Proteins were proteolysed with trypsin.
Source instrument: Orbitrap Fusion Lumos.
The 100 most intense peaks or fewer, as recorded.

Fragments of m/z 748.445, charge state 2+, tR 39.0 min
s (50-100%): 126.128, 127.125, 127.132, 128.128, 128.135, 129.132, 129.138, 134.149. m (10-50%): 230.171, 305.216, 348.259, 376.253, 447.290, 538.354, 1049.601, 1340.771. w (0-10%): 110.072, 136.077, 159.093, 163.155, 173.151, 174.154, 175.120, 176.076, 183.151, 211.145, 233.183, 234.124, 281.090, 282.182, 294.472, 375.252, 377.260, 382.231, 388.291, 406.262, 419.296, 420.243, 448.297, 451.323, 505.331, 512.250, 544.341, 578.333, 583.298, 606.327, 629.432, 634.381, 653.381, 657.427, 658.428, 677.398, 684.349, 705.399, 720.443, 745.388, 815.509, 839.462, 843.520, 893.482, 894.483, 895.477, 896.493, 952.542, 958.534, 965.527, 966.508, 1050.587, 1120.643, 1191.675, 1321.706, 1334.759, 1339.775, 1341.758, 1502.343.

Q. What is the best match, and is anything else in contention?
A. (tmtpro)-AAPLWDSK(tmtpro), near certain, 99%

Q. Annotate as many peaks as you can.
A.
mz,ion
451.32,y1 +K(tmtpro)
538.35,y2 +S
653.38,y3 +D
839.46,y4 +W
952.54,y5 +L
1049.60,y6 +P
1120.64,y7 +A
376.25,b1 +(tmtpro)-A
447.29,b2 +A
544.34,b3 +P
657.43,b4 +L
958.53,b6 +WD
348.26,a1
419.30,a2
629.43,a4
183.15,int(PL-28)
211.15,int(PL)
282.18,int(APL)
512.25,int(PLWD)
159.09,imm. W
305.22,tag ion
126.13,reporter ion
127.13,reporter ion
127.13,reporter ion
128.13,reporter ion
128.14,reporter ion
129.13,reporter ion
129.14,reporter ion
134.15,reporter ion
377.26,b1+i
448.30,b2+i
658.43,b4+i